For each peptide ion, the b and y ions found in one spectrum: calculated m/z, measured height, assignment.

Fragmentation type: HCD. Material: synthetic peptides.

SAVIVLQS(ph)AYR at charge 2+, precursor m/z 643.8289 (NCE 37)
159.076  450 [b2]
175.119  270 [y1]
258.145  1000 [b3]
338.182  90 [y2]
371.229  250 [b4]
409.219  150 [y3]
470.297  80 [b5]
576.218  60 [y4]
704.276  30 [y5]
817.360  140 [y6]
916.429  150 [y7]
1029.513  50 [y8]

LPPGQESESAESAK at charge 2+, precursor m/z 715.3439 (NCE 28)
147.113  10 [y1]
211.144  160 [b2]
305.182  20 [y3]
592.294  10 [y6]
610.276  200 [y12++]
658.802  1000 [y13++]
808.368  20 [y8]
937.411  20 [y9]
1122.491  20 [y11]
1219.544  300 [y12]

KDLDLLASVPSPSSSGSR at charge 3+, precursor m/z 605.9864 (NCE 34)
175.119  100 [y1]
244.129  40 [b2]
319.172  30 [y3]
339.164  490 [y7++]
349.708  40 [b6++]
357.213  40 [b3]
382.680  60 [y8++]
385.226  20 [b7++]
406.204  40 [y4]
431.207  180 [y9++]
472.240  70 [b4]
493.237  100 [y5]
570.319  30 [b11++]
580.269  200 [y6]
585.324  270 [b5]
677.321  610 [y7]
698.408  190 [b6]
764.353  200 [y8]
769.445  130 [b7]
856.477  170 [b8]
861.406  1000 [y9]
955.546  70 [b9]
960.474  10 [y10]

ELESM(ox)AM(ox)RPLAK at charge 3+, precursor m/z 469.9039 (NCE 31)
147.113  417 [y1]
218.150  274 [y2]
243.134  119 [b2]
292.698  83 [y5++]
366.215  95 [y6++]
401.734  381 [y7++]
428.287  226 [y4]
475.252  274 [y8++]
518.768  1000 [y9++]
583.289  679 [y10++]
584.388  131 [y5]
639.831  36 [y11++]
731.423  83 [y6]
802.460  190 [y7]

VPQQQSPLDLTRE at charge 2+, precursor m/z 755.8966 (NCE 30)
197.128  240 [b2]
325.187  120 [b3]
405.209  150 [y3]
453.246  180 [b4]
518.293  210 [y4]
581.304  150 [b5]
633.320  240 [y5]
668.336  110 [b6]
706.362  1000 [y12++]
843.457  590 [y7]
930.489  530 [y8]
1058.548  270 [y9]
1186.606  450 [y10]
1314.665  120 [y11]

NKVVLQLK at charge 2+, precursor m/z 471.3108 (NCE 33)
147.113  1000 [y1]
243.145  270 [b2]
260.197  300 [y2]
342.214  280 [b3]
388.255  120 [y3]
414.289  120 [y7++]
441.282  70 [b4]
501.340  280 [y4]
554.366  90 [b5]
600.408  610 [y5]
682.425  70 [b6]
699.476  670 [y6]

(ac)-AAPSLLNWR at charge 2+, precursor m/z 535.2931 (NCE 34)
175.119  120 [y1]
185.092  330 [b2]
282.145  30 [b3]
351.208  20 [y5++]
361.198  90 [y2]
369.177  30 [b4]
443.251  1000 [y7++]
475.241  280 [y3]
478.769  40 [y8++]
588.325  490 [y4]
701.409  450 [y5]
788.441  890 [y6]
885.494  570 [y7]
956.531  20 [y8]

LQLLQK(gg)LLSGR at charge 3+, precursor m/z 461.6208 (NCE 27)
175.119  20 [y1]
216.632  20 [y4++]
232.140  120 [y2]
242.150  600 [b2]
273.174  10 [y5++]
319.172  670 [y3]
355.234  320 [b3]
394.243  170 [y6++]
419.761  50 [b6++]
432.257  1000 [y4]
458.272  180 [y7++]
468.318  100 [b4]
476.303  20 [b7++]
514.814  260 [y8++]
545.341  500 [y5]
571.356  450 [y9++]
596.377  90 [b5]
635.385  100 [y10++]
787.478  170 [y6]
838.515  60 [b6]
915.537  110 [y7]
951.599  30 [b7]
1028.621  30 [y8]

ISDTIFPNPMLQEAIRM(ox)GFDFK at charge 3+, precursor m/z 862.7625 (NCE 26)
147.113  40 [y1]
201.123  90 [b2]
294.181  90 [y2]
316.150  40 [b3]
417.198  170 [b4]
530.282  110 [b5]
677.350  30 [b6]
849.921  100 [y14++]
906.942  50 [y15++]
955.469  1000 [y16++]
1029.003  940 [y17++]
1029.519  940 [y8]
1085.545  140 [y18++]
1136.069  90 [y19++]
1193.582  110 [y20++]
1237.098  140 [y21++]
1470.741  20 [y12]

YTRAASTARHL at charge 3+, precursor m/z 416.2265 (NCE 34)
132.102  161 [y1]
246.632  32 [b4++]
248.653  48 [y4++]
265.118  16 [b2]
269.161  226 [y2]
282.150  16 [b5++]
299.177  81 [y5++]
342.693  65 [y6++]
378.212  32 [y7++]
421.219  161 [b3]
425.262  129 [y3]
489.759  532 [b9++]
491.781  113 [y9++]
492.257  145 [b4]
496.299  516 [y4]
542.305  1000 [y10++]
558.289  145 [b10++]
563.294  242 [b5]
597.347  306 [y5]
650.326  145 [b6]
684.379  242 [y6]
751.373  48 [b7]
755.416  48 [y7]
822.410  48 [b8]
826.453  97 [y8]
978.512  48 [b9]